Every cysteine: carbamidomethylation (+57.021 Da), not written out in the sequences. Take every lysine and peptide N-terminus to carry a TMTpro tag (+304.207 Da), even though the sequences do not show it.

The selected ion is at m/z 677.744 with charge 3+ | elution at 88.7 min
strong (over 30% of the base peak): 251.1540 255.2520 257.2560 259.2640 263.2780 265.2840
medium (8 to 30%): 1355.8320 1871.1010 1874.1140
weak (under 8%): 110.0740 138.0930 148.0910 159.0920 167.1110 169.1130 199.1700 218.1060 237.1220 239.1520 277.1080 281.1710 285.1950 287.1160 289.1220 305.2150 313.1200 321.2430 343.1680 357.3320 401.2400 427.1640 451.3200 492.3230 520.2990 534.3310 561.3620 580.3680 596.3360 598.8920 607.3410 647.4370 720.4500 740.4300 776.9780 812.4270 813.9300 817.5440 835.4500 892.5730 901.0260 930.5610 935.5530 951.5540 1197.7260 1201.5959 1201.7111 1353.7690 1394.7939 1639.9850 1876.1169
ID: SSQLDALKEK, strong
Molecular formula: C71[13C]21H158N16[15N]6O27
Calculated mass: 2030.2193 Da
Backbone bonds with an ion: 6 of 9
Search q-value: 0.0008
Annotation:
607.3410 b3
305.2150 cleaved tag
1639.9850 y9
835.4500 b5
451.3200 y1
598.8920 y5++
776.9780 y8++
580.3680 y2

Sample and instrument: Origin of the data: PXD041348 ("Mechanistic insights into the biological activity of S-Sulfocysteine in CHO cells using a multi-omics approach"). Sample from Cricetulus griseus. Experimental condition: run type: fraction series; strain: CHO-K1 GS; material: cells; extract: tryptic peptides, high pH reversed-phase fraction; fraction: fraction 3. Enzymatic digestion was performed using trypsin. Data were collected on timsTOF Pro.